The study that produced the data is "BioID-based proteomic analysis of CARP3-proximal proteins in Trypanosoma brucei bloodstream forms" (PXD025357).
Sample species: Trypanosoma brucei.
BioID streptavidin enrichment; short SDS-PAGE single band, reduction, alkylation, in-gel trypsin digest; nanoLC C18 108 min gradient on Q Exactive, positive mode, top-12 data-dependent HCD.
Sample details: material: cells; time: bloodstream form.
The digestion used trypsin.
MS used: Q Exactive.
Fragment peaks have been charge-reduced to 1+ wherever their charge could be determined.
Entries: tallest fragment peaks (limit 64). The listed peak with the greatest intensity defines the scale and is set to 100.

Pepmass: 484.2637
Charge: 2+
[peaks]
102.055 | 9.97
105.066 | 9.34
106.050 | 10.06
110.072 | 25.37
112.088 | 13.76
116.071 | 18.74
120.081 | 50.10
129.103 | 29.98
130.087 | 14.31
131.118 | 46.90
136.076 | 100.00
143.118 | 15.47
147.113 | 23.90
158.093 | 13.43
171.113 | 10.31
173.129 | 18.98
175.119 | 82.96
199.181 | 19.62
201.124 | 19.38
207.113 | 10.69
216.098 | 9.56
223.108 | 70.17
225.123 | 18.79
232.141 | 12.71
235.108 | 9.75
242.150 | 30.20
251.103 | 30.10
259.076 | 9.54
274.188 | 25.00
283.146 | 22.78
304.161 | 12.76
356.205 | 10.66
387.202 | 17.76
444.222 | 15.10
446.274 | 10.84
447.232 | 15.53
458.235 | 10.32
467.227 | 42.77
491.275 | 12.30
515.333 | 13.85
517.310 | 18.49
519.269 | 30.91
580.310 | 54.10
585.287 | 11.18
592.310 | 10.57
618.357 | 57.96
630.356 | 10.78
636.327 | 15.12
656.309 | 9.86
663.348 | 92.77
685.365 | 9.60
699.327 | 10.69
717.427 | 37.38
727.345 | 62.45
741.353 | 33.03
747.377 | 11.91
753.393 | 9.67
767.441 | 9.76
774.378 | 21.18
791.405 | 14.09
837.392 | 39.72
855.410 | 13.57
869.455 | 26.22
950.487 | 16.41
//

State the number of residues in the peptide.
A total of 9 residues.

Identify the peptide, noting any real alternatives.
SYVTAGLTR, almost certain, 99%

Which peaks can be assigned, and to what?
{"immonium R-NH3": 112.088, "immonium Y": 136.076, "y1-NH3": 158.093, "y1": 175.119, "a2": 223.108, "int. AGL": 242.150, "b2": 251.103, "y4": 446.274, "y5": 517.310, "y6": 618.357, "y7": 717.427}

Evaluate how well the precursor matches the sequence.
From the calculated m/z, 484.2640, an error of -0.6 ppm follows.

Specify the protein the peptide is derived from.
Uncharacterized protein (Tb11.02.0010, Q386R9), residues 188 to 196.

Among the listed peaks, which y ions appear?
y1, y4, y5, y6 and y7.